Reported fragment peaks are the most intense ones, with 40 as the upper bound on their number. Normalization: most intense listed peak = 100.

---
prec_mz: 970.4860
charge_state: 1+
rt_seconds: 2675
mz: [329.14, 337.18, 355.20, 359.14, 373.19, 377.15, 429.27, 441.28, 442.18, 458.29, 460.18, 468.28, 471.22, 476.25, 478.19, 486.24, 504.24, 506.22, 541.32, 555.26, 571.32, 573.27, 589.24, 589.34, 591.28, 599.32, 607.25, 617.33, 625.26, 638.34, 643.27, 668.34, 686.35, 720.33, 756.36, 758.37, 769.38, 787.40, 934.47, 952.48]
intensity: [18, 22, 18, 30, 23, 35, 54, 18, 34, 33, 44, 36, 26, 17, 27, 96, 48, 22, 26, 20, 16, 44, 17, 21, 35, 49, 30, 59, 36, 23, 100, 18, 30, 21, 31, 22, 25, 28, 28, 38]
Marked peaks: 643.27 -> y6; 756.36 -> y7; 429.27 -> b4; 617.33 -> b6; 625.26 -> y6-H2O; 468.28 -> b5-H2O; 599.32 -> b6-H2O; 686.35 -> b7-H2O; 787.40 -> b8-H2O; 589.34 -> a6; 952.48 -> precursor-H2O; 377.15 -> TGMS internal
Candidate: TLITGMSTF
Posterior probability: 99%
Chemical formula: C43H71N9O14S
Theoretical neutral mass: 969.4841 Da
Explained intensity: 39%
Bond coverage: 4 of 8
Organism: Homo sapiens

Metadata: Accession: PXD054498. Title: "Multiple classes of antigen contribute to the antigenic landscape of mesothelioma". Sample source (organism): Homo sapiens. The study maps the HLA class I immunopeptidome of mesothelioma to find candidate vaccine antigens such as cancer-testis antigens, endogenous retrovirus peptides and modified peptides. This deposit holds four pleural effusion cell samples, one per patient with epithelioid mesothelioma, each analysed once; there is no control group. Experimental condition: material: pleural effusion cells; clinical group: epithelioid malignant pleural mesothelioma; extract: HLA class I peptides (W6/32 immunoprecipitation). Was there a digestion step? No, the peptides were measured without protease treatment. Mass spectrometer: Bruker Daltonics timsTOF series.